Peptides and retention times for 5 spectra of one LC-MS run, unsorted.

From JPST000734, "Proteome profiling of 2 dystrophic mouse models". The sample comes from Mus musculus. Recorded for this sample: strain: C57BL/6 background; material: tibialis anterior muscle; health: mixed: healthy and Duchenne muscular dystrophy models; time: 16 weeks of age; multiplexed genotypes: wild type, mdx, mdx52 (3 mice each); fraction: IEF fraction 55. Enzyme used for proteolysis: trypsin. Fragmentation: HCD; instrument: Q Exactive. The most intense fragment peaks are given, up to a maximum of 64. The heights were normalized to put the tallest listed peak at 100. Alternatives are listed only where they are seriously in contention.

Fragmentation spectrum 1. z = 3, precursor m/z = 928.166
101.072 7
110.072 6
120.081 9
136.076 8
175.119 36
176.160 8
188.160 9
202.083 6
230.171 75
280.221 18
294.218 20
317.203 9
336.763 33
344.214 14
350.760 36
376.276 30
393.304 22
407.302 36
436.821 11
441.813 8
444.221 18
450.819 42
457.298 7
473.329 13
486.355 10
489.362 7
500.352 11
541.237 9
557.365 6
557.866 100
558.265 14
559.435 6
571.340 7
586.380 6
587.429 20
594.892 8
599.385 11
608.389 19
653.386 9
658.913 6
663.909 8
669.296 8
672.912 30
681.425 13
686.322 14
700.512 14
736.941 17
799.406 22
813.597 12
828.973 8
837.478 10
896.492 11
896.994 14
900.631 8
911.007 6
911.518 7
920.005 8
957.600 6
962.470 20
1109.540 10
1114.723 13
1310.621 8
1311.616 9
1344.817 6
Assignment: [TMT6plex]-K[TMT6plex]LISVDTEQSNFYLQNGPDR
How sure: firm, 99%
Labelled peaks:
101.072 7 immonium Q
110.072 6 ?
120.081 9 immonium F
136.076 8 immonium Y
175.119 36 y1
176.160 8 ?
188.160 9 ?
202.083 6 SN internal
230.171 75 whole tag
280.221 18 ?
294.218 20 b1(2+)
317.203 9 ?
336.763 33 ?
344.214 14 ?
350.760 36 b2(2+)
376.276 30 ?
393.304 22 ?
407.302 36 b3(2+)
436.821 11 ?
441.813 8 b4-H2O(2+)
444.221 18 y4
450.819 42 b4(2+)
457.298 7 ?
473.329 13 ?
486.355 10 ?
489.362 7 ?
500.352 11 b5(2+)
541.237 9 y5-NH3
557.365 6 ?
557.866 100 b6(2+)
558.265 14 y5
559.435 6 a1
571.340 7 ?
586.380 6 ?
587.429 20 b1
594.892 8 ?
599.385 11 b7-H2O(2+)
608.389 19 b7(2+)
653.386 9 ?
658.913 6 ?
663.909 8 b8-H2O(2+)
669.296 8 y6-NH3
672.912 30 b8(2+)
681.425 13 ?
686.322 14 y6
700.512 14 b2
736.941 17 b9(2+)
799.406 22 y7
813.597 12 b3
828.973 8 b11-NH3(2+)
837.478 10 b11(2+)
896.492 11 ?
896.994 14 ?
900.631 8 b4
911.007 6 b12(2+)
911.518 7 ?
920.005 8 ?
957.600 6 ?
962.470 20 y8
1109.540 10 y9
1114.723 13 b6
1310.621 8 y11
1311.616 9 y11 M+1
1344.817 6 b8
Retention time: 47.3 min

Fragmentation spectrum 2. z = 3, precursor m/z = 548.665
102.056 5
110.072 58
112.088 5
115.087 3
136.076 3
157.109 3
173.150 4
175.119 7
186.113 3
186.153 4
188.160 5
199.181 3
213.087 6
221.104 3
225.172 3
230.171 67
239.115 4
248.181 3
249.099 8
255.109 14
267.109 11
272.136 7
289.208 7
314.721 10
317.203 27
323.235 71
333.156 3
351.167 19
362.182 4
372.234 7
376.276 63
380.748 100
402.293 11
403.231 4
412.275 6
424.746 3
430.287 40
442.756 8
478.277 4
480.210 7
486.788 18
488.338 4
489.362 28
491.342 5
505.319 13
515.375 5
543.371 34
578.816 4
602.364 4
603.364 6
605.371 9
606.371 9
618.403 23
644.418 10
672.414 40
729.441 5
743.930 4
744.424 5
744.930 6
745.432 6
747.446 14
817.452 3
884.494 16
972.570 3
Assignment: [TMT6plex]-SLLEPDDRIK[TMT6plex]
How sure: firm, 99%
Labelled peaks:
102.056 5 immonium E
110.072 58 ?
112.088 5 immonium R-NH3
115.087 3 ?
136.076 3 ?
157.109 3 ?
173.150 4 ?
175.119 7 ?
186.113 3 ?
186.153 4 ?
188.160 5 ?
199.181 3 ?
213.087 6 PD internal
221.104 3 ?
225.172 3 ?
230.171 67 whole tag
239.115 4 ?
248.181 3 ?
249.099 8 ?
255.109 14 ?
267.109 11 ?
272.136 7 DR internal
289.208 7 a1
314.721 10 y3-NH3(2+)
317.203 27 b1
323.235 71 y3(2+)
333.156 3 ?
351.167 19 ?
362.182 4 ?
372.234 7 y4-NH3(2+)
376.276 63 y1
380.748 100 y4(2+)
402.293 11 a2
403.231 4 ?
412.275 6 b2-H2O
424.746 3 ?
430.287 40 b2
442.756 8 ?
478.277 4 y6-NH3(2+)
480.210 7 ?
486.788 18 y6(2+)
488.338 4 ?
489.362 28 y2
491.342 5 ?
505.319 13 ?
515.375 5 a3
543.371 34 b3
578.816 4 ?
602.364 4 ?
603.364 6 ?
605.371 9 ?
606.371 9 ?
618.403 23 ?
644.418 10 a4
672.414 40 b4
729.441 5 ?
743.930 4 ?
744.424 5 ?
744.930 6 ?
745.432 6 ?
747.446 14 ?
817.452 3 ?
884.494 16 b6
972.570 3 y6
Retention time: 38.8 min

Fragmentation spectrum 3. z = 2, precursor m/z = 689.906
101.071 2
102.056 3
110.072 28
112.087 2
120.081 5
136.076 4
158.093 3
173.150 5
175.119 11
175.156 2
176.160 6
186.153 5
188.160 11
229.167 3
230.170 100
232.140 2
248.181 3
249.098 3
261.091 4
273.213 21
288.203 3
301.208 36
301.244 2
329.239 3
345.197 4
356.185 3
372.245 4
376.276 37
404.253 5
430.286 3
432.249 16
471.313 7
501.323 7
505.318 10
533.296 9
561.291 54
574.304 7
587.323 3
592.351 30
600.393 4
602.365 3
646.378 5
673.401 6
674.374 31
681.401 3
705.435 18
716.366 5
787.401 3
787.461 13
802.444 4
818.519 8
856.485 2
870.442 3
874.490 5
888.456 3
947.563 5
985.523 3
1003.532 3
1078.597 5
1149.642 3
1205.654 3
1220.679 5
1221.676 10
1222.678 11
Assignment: [TMT6plex]-AMEIISEK[TMT6plex]
How sure: firm, 99%
Labelled peaks:
101.071 2 ?
102.056 3 immonium E
110.072 28 ?
112.087 2 ?
120.081 5 ?
136.076 4 ?
158.093 3 ?
173.150 5 ?
175.119 11 ?
175.156 2 ?
176.160 6 ?
186.153 5 ?
188.160 11 ?
229.167 3 ?
230.170 100 whole tag
232.140 2 ?
248.181 3 ?
249.098 3 ?
261.091 4 ME internal
273.213 21 a1
288.203 3 ?
301.208 36 b1
301.244 2 ?
329.239 3 ?
345.197 4 ?
356.185 3 ?
372.245 4 ?
376.276 37 y1
404.253 5 a2
430.286 3 ?
432.249 16 b2
471.313 7 ?
501.323 7 ?
505.318 10 y2
533.296 9 a3
561.291 54 b3
574.304 7 ?
587.323 3 ?
592.351 30 y3
600.393 4 ?
602.365 3 ?
646.378 5 a4
673.401 6 ?
674.374 31 b4
681.401 3 ?
705.435 18 y4
716.366 5 ?
787.401 3 ?
787.461 13 b5
802.444 4 ?
818.519 8 y5
856.485 2 b6-H2O
870.442 3 ?
874.490 5 b6
888.456 3 ?
947.563 5 y6
985.523 3 b7-H2O
1003.532 3 b7
1078.597 5 y7
1149.642 3 ?
1205.654 3 ?
1220.679 5 ?
1221.676 10 ?
1222.678 11 ?
Retention time: 44.4 min

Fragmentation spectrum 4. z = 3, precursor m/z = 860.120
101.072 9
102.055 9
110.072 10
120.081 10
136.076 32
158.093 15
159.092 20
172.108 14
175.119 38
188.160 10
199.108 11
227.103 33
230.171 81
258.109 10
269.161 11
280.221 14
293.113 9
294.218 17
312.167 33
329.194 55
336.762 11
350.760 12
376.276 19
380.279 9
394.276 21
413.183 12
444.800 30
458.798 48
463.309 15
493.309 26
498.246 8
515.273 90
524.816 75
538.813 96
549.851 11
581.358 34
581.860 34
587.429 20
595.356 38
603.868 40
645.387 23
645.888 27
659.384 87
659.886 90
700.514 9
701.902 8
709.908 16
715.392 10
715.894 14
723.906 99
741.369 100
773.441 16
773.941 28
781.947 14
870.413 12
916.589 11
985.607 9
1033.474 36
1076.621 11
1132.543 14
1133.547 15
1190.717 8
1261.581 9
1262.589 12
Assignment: [TMT6plex]-K[TMT6plex]LSEC[Carbamidomethyl]LQEVYEPEWPGR
How sure: firm, 99%
Labelled peaks:
101.072 9 immonium Q
102.055 9 immonium E
110.072 10 ?
120.081 10 ?
136.076 32 immonium Y
158.093 15 y1-NH3
159.092 20 immonium W
172.108 14 ?
175.119 38 y1
188.160 10 ?
199.108 11 EP-CO internal
227.103 33 EP internal
230.171 81 whole tag
258.109 10 QE internal
269.161 11 ?
280.221 14 ?
293.113 9 YE internal
294.218 17 b1(2+)
312.167 33 y3-NH3
329.194 55 y3
336.762 11 ?
350.760 12 b2(2+)
376.276 19 ?
380.279 9 ?
394.276 21 b3(2+)
413.183 12 PEW internal
444.800 30 ?
458.798 48 b4(2+)
463.309 15 ?
493.309 26 ?
498.246 8 y4-NH3
515.273 90 y4
524.816 75 ?
538.813 96 b5(2+)
549.851 11 ?
581.358 34 ?
581.860 34 ?
587.429 20 b1
595.356 38 b6(2+)
603.868 40 ?
645.387 23 ?
645.888 27 ?
659.384 87 b7(2+)
659.886 90 b7(2+) M+1
700.514 9 b2
701.902 8 ?
709.908 16 ?
715.392 10 b8-NH3(2+)
715.894 14 b8-NH3(2+) M+1
723.906 99 b8(2+)
741.369 100 y6
773.441 16 b9(2+)
773.941 28 b9(2+) M+1
781.947 14 ?
870.413 12 y7
916.589 11 b4
985.607 9 ?
1033.474 36 y8
1076.621 11 b5
1132.543 14 y9
1133.547 15 y9 M+1
1190.717 8 ?
1261.581 9 y10
1262.589 12 y10 M+1
Retention time: 50.0 min

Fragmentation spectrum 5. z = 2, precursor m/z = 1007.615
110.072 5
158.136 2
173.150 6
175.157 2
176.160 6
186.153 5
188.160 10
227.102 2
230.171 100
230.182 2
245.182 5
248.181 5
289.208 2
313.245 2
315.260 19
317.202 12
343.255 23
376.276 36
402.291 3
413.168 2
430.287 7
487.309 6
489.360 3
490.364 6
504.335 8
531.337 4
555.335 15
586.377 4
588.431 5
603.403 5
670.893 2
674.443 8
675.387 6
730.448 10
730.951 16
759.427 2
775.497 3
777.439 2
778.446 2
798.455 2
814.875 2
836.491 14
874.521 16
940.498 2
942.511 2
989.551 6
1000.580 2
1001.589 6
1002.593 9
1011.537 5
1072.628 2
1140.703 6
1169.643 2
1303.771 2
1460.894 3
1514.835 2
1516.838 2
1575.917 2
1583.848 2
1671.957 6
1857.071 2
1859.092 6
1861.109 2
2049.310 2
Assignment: [TMT6plex]-LPDLK[TMT6plex]DAEAVQK[TMT6plex]
How sure: firm, 99%
Labelled peaks:
110.072 5 ?
158.136 2 ?
173.150 6 ?
175.157 2 ?
176.160 6 ?
186.153 5 ?
188.160 10 ?
227.102 2 ?
230.171 100 whole tag
230.182 2 ?
245.182 5 ?
248.181 5 ?
289.208 2 ?
313.245 2 ?
315.260 19 a1
317.202 12 ?
343.255 23 b1
376.276 36 y1
402.291 3 ?
413.168 2 ?
430.287 7 ?
487.309 6 y2-NH3
489.360 3 ?
490.364 6 ?
504.335 8 y2
531.337 4 ?
555.335 15 b3
586.377 4 y3-NH3
588.431 5 ?
603.403 5 y3
670.893 2 b8(2+)
674.443 8 y4
675.387 6 ?
730.448 10 y9(2+)
730.951 16 y9(2+) M+1
759.427 2 ?
775.497 3 ?
777.439 2 ?
778.446 2 ?
798.455 2 PDLK[TMT6plex]D internal
814.875 2 ?
836.491 14 y11(2+)
874.521 16 y6
940.498 2 ?
942.511 2 ?
989.551 6 y7
1000.580 2 ?
1001.589 6 ?
1002.593 9 ?
1011.537 5 ?
1072.628 2 ?
1140.703 6 b6
1169.643 2 ?
1303.771 2 ?
1460.894 3 ?
1514.835 2 ?
1516.838 2 ?
1575.917 2 ?
1583.848 2 ?
1671.957 6 y11
1857.071 2 ?
1859.092 6 ?
1861.109 2 ?
2049.310 2 ?
Retention time: 45.5 min